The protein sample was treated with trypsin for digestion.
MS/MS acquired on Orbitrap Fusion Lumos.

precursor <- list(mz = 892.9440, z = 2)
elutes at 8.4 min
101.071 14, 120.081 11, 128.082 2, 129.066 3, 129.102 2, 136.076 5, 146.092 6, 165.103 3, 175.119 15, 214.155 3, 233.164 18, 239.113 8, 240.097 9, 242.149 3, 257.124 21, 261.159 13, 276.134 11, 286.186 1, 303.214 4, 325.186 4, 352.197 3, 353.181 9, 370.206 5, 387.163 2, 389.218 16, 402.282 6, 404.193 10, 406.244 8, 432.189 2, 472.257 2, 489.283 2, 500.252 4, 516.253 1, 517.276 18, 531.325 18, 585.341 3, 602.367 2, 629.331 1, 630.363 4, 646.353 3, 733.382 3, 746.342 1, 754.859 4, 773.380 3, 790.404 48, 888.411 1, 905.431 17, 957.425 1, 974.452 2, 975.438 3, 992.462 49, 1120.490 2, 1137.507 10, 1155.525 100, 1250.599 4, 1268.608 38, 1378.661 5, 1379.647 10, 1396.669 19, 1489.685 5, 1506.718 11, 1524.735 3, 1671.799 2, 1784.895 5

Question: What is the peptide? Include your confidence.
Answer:
- LFQQIYSDGSDEVKR (confident, 99%)

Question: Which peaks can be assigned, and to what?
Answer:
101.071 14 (Imm-Q), 120.081 11 (Imm-F), 128.082 2 (?), 129.066 3 (?), 129.102 2 (?), 136.076 5 (Imm-Y), 146.092 6 (?), 165.103 3 (?), 175.119 15 (y1), 214.155 3 (int(QI-CO)), 233.164 18 (a2), 239.113 8 (?), 240.097 9 (?), 242.149 3 (int(QI)), 257.124 21 (int(QQ)), 261.159 13 (b2), 276.134 11 (int(FQ)), 286.186 1 (y2-NH3), 303.214 4 (y2), 325.186 4 (?), 352.197 3 (?), 353.181 9 (?), 370.206 5 (int(QQI)), 387.163 2 (?), 389.218 16 (b3), 402.282 6 (y3), 404.193 10 (int(FQQ)), 406.244 8 (?), 432.189 2 (?), 472.257 2 (?), 489.283 2 (a4), 500.252 4 (b4-NH3), 516.253 1 (?), 517.276 18 (b4), 531.325 18 (y4), 585.341 3 (?), 602.367 2 (a5), 629.331 1 (y5-NH3), 630.363 4 (b5), 646.353 3 (y5), 733.382 3 (y6), 746.342 1 (?), 754.859 4 (?), 773.380 3 (y7-NH3), 790.404 48 (y7), 888.411 1 (y8-NH3), 905.431 17 (y8), 957.425 1 (?), 974.452 2 (y9-H2O), 975.438 3 (y9-NH3), 992.462 49 (y9), 1120.490 2 (?), 1137.507 10 (y10-H2O), 1155.525 100 (y10), 1250.599 4 (y11-H2O), 1268.608 38 (y11), 1378.661 5 (y12-H2O), 1379.647 10 (y12-NH3), 1396.669 19 (y12), 1489.685 5 (?), 1506.718 11 (y13-H2O), 1524.735 3 (y13), 1671.799 2 (y14), 1784.895 5 (?)

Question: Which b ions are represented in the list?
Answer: b2, b3, b4 and b5.